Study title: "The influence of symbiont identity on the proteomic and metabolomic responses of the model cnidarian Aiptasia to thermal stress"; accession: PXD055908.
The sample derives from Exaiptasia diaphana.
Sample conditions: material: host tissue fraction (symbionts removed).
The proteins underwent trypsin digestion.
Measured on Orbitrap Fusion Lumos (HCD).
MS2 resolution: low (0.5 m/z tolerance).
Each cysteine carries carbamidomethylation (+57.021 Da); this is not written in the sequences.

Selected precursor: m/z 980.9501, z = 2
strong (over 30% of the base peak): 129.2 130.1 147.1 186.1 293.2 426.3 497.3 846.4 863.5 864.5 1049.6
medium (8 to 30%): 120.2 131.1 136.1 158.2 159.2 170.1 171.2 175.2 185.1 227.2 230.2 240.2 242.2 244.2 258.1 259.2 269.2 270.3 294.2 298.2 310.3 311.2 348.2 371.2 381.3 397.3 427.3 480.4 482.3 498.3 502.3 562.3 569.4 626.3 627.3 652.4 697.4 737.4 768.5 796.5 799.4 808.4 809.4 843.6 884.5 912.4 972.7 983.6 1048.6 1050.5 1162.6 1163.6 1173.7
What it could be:
1. VDEHGNFLWPGFGENSR [highly likely]
Elemental formula: C88H121N25O27
Calculated monoisotopic mass: 1959.8864 Da
Precursor mass error: -0.4 ppm
Backbone bonds with an ion: 7 of 16
Order not shown by the fragments: V1-E3, H4-N6, P10-F12, G13-S16
Labelled peaks:
| m/z | ion |
|---|---|
| 120.2 | imm F |
| 158.2 | y1-NH3 |
| 159.2 | imm W |
| 175.2 | y1 |
| 244.2 | y2-H2O |
| 562.3 | y5 |
| 652.4 | b6 |
| 799.4 | b7 |
| 809.4 | y14^2 |
| 846.4 | y8-NH3 |
| 863.5 | y8 |
| 864.5 | y8 isotope |
| 884.5 | a8 |
| 912.4 | b8 |
| 1049.6 | y9 |
| 1050.5 | y9 isotope |
| 1162.6 | y10 |
| 1163.6 | y10 isotope |